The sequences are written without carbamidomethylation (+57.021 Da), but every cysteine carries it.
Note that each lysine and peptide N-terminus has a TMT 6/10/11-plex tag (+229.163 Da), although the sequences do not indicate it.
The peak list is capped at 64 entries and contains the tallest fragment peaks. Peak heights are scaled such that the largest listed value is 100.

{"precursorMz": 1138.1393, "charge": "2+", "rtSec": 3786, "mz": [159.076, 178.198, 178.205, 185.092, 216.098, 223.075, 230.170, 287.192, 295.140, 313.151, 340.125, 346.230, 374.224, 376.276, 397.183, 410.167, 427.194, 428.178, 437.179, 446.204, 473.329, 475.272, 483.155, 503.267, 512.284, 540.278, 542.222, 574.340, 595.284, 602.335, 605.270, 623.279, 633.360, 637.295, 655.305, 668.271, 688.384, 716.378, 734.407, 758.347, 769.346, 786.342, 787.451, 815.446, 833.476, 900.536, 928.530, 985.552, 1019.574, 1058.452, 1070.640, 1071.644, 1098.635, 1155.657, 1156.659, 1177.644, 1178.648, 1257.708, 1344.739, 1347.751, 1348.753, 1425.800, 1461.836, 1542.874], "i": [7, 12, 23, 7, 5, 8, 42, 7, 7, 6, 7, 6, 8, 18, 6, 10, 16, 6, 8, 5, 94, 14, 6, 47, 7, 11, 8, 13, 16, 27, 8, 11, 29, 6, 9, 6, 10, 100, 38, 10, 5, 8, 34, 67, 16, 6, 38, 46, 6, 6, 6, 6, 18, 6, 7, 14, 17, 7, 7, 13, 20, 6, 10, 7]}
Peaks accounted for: 376.276: y1, 473.329: y2, 633.360: y3, 734.407: y4, 833.476: y5, 1019.574: y7, 1177.644: y9, 1347.751: y11, 287.192: b1, 374.224: b2, 503.267: b3, 602.335: b4, 716.378: b5, 815.446: b6, 928.530: b7, 985.552: b8, 1098.635: b9, 1155.657: b10, 1542.874: y13-17, 346.230: a2, 475.272: a3, 574.340: a4, 688.384: a5, 787.451: a6, 900.536: a7, 1070.640: a9, 159.076: internal GT, 230.170: whole tag, 1071.644: a9+i, 1156.659: b10+i, 1178.648: y9+i, 1348.753: y11+i
Candidate sequences:
* GSEVNVIGIGTSVVTCPK: 99%
Chemical formula: C93[13C]8H173N23[15N]2O31S
Mass error: -0.8 ppm
Intensity explained: 74%
Protein: Nicotinate phosphoribosyltransferase (Naprt, Q8CC86)
Location: 370-387

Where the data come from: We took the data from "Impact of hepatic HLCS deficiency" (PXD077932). The sample was prepared from Mus musculus. Conditions of this sample: run type: fraction series; material: liver; genotype: Hlcs floxed; time: 24 h fasted; tmt mix: eGFP-injected control and iCre-injected Hlcs liver knockout; fraction: 8. Cleavage enzyme: trypsin. The fragmentation method was HCD, and the measurements were made on Orbitrap Fusion Lumos.